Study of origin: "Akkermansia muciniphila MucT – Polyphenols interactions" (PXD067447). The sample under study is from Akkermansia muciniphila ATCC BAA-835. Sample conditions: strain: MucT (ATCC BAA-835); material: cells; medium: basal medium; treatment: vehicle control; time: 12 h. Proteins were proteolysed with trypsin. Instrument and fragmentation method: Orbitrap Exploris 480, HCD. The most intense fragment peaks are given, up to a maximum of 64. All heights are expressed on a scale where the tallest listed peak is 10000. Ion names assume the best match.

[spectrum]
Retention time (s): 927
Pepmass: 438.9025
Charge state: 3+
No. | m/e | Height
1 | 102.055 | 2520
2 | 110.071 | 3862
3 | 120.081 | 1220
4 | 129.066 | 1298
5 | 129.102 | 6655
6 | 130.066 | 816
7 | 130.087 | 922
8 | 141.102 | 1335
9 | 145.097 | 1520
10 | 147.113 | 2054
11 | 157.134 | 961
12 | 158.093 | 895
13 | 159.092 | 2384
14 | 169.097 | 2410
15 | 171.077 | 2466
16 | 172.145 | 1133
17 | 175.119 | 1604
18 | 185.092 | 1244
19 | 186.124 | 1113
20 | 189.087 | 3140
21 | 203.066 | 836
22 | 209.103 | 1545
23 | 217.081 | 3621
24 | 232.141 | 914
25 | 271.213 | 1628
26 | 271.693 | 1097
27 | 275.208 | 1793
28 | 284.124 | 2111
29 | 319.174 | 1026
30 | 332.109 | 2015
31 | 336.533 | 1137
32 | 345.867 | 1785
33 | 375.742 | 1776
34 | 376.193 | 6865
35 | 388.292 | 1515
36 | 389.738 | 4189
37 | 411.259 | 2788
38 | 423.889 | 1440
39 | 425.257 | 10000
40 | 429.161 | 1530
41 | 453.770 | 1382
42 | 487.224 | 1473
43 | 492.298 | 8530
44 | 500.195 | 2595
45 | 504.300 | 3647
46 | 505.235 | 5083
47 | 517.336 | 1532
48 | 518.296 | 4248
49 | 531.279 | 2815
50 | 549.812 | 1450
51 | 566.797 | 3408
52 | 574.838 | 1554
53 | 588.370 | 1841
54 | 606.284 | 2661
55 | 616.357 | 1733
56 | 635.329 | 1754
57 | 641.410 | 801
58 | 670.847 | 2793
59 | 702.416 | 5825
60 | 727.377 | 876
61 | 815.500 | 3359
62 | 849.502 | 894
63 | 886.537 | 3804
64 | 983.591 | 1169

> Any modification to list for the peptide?
No reportable modification.

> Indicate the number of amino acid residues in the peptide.
12 residues.

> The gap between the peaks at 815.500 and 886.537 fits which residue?
The separation is 71.037, consistent with alanine (A) at residue mass 71.037.

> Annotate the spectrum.
492.30: y9++; 129.10: y1-H2O; 702.42: y6; 886.54: y8; 217.08: b2; 815.50: y7; 189.09: a2; 500.20: b5; 102.06: immonium E; 284.12: int(DPA); 147.11: y1; 332.11: b3; 588.37: y5; 275.21: y2; 517.34: y4; 429.16: b4; 388.29: y3; 549.81: y10++; 983.59: y9; 130.09: y1-NH3

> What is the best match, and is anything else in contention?
TDDPALNAELKK (0.99)
Likely co-fragmented peptide: RKTAIAHAWLTEGSGR/4 at m/z 439.24, with 175.12: y1; 232.14: y2; 319.17: y3; 376.19: y4; 505.24: y5; 606.28: y6; 641.41: b6; 849.50: b8